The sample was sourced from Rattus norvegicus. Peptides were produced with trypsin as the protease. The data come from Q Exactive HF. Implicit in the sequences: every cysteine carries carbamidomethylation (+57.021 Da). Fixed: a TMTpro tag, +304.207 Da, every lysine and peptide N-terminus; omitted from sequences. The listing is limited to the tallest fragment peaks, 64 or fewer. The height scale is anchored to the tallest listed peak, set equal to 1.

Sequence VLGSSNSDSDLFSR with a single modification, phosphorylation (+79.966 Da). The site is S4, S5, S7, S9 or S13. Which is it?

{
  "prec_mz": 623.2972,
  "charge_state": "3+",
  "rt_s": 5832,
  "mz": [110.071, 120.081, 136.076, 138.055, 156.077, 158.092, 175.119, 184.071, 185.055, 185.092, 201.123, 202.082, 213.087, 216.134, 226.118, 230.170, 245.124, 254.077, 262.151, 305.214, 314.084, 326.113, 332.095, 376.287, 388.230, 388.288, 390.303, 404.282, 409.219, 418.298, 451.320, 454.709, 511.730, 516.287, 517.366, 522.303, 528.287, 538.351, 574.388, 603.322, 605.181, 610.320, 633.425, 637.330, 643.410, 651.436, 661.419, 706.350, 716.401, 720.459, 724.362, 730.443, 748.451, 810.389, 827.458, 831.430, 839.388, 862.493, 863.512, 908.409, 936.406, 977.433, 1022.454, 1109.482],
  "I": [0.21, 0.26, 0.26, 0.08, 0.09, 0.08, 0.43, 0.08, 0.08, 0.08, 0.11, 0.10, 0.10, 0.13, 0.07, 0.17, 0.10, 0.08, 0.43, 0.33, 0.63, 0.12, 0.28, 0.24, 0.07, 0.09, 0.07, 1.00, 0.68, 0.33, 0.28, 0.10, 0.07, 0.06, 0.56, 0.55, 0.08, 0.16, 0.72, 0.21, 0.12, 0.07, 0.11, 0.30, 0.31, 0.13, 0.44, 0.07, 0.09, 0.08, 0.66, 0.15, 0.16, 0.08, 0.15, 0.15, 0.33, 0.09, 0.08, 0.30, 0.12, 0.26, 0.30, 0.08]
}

The modification sits at S7, so the peptide is VLGSSNS[Phospho]DSDLFSR. When tested against b5 at 748.451 and b6 at 862.493, the placement at S7 holds and the placement at S5 does not. Ion(s) y6 at 724.362 and y7 at 839.388: match for S7, no match for S9. Take b4 at 661.419, b5 at 748.451 and b6 at 862.493: this evidence fits S7 and not S4.

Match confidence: 0.99
Assignments: b1 (404.282) | b3 (574.388) | y3 (409.219) | y6 (724.362) | b2 (517.366) | y4 (522.303) | b4 (661.419) | y2 (262.151) | y1 (175.119) | y7 (839.388) | intact tag (305.214) | b4-H2O (643.410) | y9-H3PO4 (1022.454) | y5 (637.330) | y8-H3PO4 (908.409) | immonium F (120.081) | a1 (376.287) | b5 (748.451) | b5-H2O (730.443) | a4 (633.425) | internal SN (202.082) | y8-H3PO4²⁺ (454.709) | y2-NH3 (245.124) | b6 (862.493) | internal SN-H2O (184.071) | a5 (720.459) | y10-H3PO4 (1109.482) | y1-NH3 (158.092) | y9-H3PO4²⁺ (511.730) | y6-H2O (706.350)